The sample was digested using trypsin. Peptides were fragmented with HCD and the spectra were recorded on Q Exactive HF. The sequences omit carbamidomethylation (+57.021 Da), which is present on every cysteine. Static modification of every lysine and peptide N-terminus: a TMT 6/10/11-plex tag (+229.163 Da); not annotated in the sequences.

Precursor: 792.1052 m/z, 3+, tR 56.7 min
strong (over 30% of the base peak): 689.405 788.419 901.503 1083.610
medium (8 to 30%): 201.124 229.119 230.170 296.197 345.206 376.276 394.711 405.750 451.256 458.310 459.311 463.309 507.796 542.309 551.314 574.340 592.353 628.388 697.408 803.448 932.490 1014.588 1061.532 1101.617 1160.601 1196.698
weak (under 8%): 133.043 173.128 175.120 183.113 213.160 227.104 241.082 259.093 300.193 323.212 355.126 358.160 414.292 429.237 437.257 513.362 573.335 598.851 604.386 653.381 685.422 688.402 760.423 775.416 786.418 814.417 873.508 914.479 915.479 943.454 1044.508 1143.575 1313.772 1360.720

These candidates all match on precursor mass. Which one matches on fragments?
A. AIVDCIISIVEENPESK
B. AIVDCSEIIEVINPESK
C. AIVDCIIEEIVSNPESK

Select A (AIVDCIISIVEENPESK). Totals of matched b and y ions: 18 for A, 10 for B and 13 for C.

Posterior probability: 0.99
Peak annotations:
immonium C(cam): 133.04
int. IS-CO: 173.13
int. IS-H2O: 183.11
int. IS: 201.12
int. IV: 213.16
int. PE: 227.10
int. VE: 229.12
intact tag: 230.17
int. EE-H2O: 241.08
int. EE: 259.09
int. SIV: 300.19
y4 2+: 345.21
int. VEE: 358.16
y1: 376.28
b2: 414.29
int. SIVE: 429.24
y2: 463.31
b3: 513.36
y3-H2O: 574.34
y3: 592.35
b4: 628.39
y4: 689.41
a5: 760.42
b5: 788.42
y5: 803.45
a6: 873.51
b6: 901.50
y6-H2O: 914.48
y6-H2O iso1: 915.48
y6: 932.49
b7: 1014.59
y7-NH3: 1044.51
y7: 1061.53
b8-H2O: 1083.61
b8: 1101.62
y8-NH3: 1143.58
y8: 1160.60
b9-H2O: 1196.70
b10: 1313.77
y10: 1360.72